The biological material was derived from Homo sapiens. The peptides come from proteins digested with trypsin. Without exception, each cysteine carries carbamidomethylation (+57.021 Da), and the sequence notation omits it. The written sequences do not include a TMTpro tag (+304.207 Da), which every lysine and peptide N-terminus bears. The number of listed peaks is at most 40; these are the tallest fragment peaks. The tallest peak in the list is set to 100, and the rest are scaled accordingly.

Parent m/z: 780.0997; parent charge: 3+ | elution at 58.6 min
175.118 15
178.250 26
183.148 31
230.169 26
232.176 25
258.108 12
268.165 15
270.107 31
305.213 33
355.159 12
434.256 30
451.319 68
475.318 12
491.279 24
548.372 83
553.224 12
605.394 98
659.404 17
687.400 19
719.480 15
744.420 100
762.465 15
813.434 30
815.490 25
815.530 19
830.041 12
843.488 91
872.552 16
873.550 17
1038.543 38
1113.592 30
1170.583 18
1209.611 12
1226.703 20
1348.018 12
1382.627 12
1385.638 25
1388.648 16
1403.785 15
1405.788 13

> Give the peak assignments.
451.319 is y1 +K; 548.372 is y2 +P; 605.394 is y3 +G; 815.530 is y5 +PI; 872.552 is y6 +G; 1226.703 is y10; 434.256 is b1 +E; 491.279 is b2 +G; 687.400 is b4 +PV; 744.420 is b5 +G; 843.488 is b6 +V; 659.404 is a4; 815.490 is a6; 258.108 is internal GEA; 268.165 is internal GPI; 270.107 is internal PGD; 355.159 is internal PGEA; 553.224 is internal PGDPGE; 305.213 is intact tag; 873.550 is y6 isotope

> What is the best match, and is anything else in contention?
EGPVGVPGDPGEAGPIGPK (99%)

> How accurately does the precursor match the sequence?
The theoretical value, m/z 780.1015, yields a relative error of -2.3 ppm.

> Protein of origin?
Collagen alpha-1(VI) chain (COL6A1, P12109), residues 457 to 475.

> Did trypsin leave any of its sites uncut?
No missed cleavages.